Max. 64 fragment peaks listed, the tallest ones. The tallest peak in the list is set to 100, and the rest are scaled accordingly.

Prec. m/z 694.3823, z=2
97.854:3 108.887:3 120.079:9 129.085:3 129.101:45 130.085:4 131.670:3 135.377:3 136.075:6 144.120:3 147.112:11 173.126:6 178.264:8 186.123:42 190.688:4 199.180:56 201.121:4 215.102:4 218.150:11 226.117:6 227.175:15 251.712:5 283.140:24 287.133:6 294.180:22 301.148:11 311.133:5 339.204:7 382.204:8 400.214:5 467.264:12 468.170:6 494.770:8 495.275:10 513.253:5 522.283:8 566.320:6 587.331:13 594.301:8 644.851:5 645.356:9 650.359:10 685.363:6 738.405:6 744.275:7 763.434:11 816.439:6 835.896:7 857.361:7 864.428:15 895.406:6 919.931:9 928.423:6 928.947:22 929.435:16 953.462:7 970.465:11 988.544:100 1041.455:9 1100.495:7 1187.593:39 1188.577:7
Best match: VDGKPQIQVEFK
Chance of being right: 0.99
Modified residues: none; Calculated monoisotopic mass: 1386.7507 Da; Mass error: -0.5 ppm; Cleavages seen: 8 of 11; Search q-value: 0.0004
Marked peaks: y1 at 147.11 | y2 at 294.18 | y4 at 522.28 | y5 at 650.36 | y6 at 763.43 | y8 at 988.54 | y8^2 at 494.77 | y10^2 at 587.33 | y11^2 at 644.85 | b2 at 215.10 | b4 at 400.21 | b7 at 738.41 | y1-H2O at 129.10 | y1-NH3 at 130.09 | b4-H2O at 382.20 | internal DGK at 301.15 | internal PQI at 339.20 | imm. F at 120.08 | y8^2 13C at 495.28

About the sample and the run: Conditions of this sample: organism: Saccharomyces cerevisiae. The protease here was trypsin. Peptide fragmentation: HCD.